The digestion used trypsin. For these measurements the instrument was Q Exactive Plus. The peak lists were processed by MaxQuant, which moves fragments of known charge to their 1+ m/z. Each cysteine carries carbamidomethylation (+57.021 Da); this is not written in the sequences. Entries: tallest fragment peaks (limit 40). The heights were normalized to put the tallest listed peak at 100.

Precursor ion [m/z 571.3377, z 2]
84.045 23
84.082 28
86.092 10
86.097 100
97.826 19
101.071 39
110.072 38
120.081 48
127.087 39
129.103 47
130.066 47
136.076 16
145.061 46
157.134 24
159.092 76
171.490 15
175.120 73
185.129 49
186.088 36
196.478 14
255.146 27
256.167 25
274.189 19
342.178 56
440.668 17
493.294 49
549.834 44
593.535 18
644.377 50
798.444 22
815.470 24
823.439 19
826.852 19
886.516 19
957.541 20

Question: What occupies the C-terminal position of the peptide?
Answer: R (arginine).

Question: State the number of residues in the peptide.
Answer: Residues: 10.

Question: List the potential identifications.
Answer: LAAAK[+43.0058]QLEVR, 90%

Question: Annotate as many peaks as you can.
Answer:
* 175.120 = y1
* 274.189 = y2
* 644.377 = y5
* 815.470 = y6
* 886.516 = y7
* 185.129 = b2
* 256.167 = b3
* 798.444 = y6-NH3
* 157.134 = a2
* 84.045 = Imm-E-H2O
* 86.097 = Imm-L/I
* 101.071 = Imm-Q

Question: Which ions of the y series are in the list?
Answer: y1, y2, y5, y6 and y7.

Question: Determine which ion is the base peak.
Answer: m/z 86.097 = Imm-L/I; the immonium ion of leucine or isoleucine.

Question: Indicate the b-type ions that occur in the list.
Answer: b2 and b3.